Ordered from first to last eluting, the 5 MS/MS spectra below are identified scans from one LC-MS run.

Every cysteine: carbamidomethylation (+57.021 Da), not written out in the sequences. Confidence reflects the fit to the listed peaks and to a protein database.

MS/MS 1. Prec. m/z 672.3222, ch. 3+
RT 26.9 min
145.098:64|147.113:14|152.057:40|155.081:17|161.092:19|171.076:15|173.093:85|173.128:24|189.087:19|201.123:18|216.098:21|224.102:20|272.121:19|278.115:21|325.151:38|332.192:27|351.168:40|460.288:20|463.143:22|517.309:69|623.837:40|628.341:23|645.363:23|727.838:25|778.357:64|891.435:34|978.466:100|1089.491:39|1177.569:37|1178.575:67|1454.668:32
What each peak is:
147.113  y1 +K
332.192  y3 +AN
460.288  y4 +K
517.309  y5 +G
645.363  y6 +Q
891.435  y8 +DM
978.466  y9 +S
1177.569  y11 +AQ
1454.668  y14 +GGY
727.838  y14++
778.357  y15++ +T
173.093  b2 +AT
628.341  y6-NH3
1089.491  y10-NH3
155.081  b2-H2O
145.098  a2
161.092  internal TS-CO
171.076  internal TS-H2O
173.128  internal TV-CO
189.087  internal TS
201.123  internal TV
216.098  internal QS
278.115  internal GGY
Candidate sequences:
1. ATSTVTGGYAQSDMQGKANK (0.99)
Bond coverage: 11 of 19
Observed mass: 2013.945 Da
Order taken from the database: A1-T2, S3-V5, G7-Y9, A10-Q11, D13-M14, A18-N19

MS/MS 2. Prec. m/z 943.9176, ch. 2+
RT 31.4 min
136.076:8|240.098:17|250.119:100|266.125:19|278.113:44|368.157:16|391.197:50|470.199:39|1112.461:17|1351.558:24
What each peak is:
470.199  y4
1112.461  y11
278.113  b2 +NY
391.197  b3 +L
1351.558  y13-NH3
250.119  a2
266.125  internal QH
136.076  immonium Y
Candidate sequences:
1. NYLQQQAGEGAEQHQDA (0.90)
Bond coverage: 4 of 16
From protein: Protein-export protein SecB (secB, A6TFK4)
Observed mass: 1885.821 Da
Order taken from the database: N1-Y2, A7-Q13, H14-A17

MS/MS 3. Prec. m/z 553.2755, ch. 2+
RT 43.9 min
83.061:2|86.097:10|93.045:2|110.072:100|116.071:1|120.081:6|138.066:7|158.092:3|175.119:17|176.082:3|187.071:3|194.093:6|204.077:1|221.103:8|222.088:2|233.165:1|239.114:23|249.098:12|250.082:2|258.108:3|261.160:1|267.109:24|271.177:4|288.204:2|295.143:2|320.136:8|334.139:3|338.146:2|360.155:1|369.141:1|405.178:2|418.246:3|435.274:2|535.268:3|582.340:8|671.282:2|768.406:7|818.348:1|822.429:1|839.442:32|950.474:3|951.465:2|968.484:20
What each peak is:
175.119  y1 +R
288.204  y2 +I
435.274  y3 +F
582.340  y4 +F
768.406  y6 +GE
839.442  y7 +A
968.484  y8 +E
267.109  b2 +HE
338.146  b3 +A
671.282  b6 +GEF
818.348  b7 +F
158.092  y1-NH3
271.177  y2-NH3
418.246  y3-NH3
950.474  y8-H2O
951.465  y8-NH3
249.098  b2-H2O
320.136  b3-H2O
239.114  a2
187.071  internal GE
233.165  internal FI-CO
258.108  internal EAG
261.160  internal FI
295.143  internal FF
334.139  internal GEF
405.178  internal AGEF
86.097  immonium L/I
110.072  immonium H
120.081  immonium F
Candidate sequences:
1. HEAGEFFIR (0.99)
Bond coverage: 7 of 8
Observed mass: 1104.536 Da
Order taken from the database: G4-E5

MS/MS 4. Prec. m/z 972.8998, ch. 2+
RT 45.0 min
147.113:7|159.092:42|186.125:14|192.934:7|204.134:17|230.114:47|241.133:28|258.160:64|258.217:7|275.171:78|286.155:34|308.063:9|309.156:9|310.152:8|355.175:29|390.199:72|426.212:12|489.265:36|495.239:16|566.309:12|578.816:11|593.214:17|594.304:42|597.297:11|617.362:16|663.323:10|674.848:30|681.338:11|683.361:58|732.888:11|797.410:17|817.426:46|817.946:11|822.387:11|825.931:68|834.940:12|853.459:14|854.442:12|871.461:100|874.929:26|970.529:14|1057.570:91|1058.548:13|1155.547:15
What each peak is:
147.113  y1 +K
204.134  y2 +G
275.171  y3 +A
390.199  y4 +D
489.265  y5 +V
617.362  y6 +K
1155.547  y11
286.155  b2 +WV
186.125  y2-H2O
871.461  y9-H3PO4
970.529  y10-H3PO4
1057.570  y11-H3PO4
578.816  y12-H3PO4++
355.175  b3-H3PO4
426.212  b4-H3PO4
593.214  b5-H3PO4
258.160  a2
159.092  immonium W
Candidate sequences:
1. WVS[Phospho]AS[Phospho]VSVGS[Phospho]QKVDAGK (0.99)
Bond coverage: 8 of 16
Observed mass: 1943.785 Da
Order taken from the database: W1-V2, S3-V6, S7-Q11

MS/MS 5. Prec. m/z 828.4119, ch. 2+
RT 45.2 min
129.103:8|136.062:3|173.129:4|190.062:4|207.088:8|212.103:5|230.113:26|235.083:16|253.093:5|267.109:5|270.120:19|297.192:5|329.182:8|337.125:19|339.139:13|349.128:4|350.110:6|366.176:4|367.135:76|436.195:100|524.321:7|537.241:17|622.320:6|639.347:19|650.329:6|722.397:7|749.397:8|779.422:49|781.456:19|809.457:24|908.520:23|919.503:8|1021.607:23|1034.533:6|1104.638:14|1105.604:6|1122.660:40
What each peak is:
270.120  y2 +HN
524.321  b6
639.347  b7 +D
809.457  b9 +GI
908.520  b10 +V
1021.607  b11 +I
1122.660  b12 +T
253.093  y2-NH3
339.139  y3-H3PO4
436.195  y4-H3PO4
537.241  y5-H3PO4
650.329  y6-H3PO4
749.397  y7-H3PO4
919.503  y9-H3PO4
1034.533  y10-H3PO4
622.320  b7-NH3
1104.638  b12-H2O
781.456  a9
779.422  precursor-H3PO4++
212.103  internal GGP
Candidate sequences:
1. KGGPLADGIVITPS[Phospho]HN (0.99)
Bond coverage: 7 of 15
Observed mass: 1654.809 Da
Order taken from the database: K1-A6, G8-I9, P13-S14, H15-N16

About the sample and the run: The sample was sourced from Klebsiella pneumoniae. Recorded for this sample: extract: phosphopeptide enrichment. Cleaved with trypsin. Acquisition was done on TripleTOF 5600.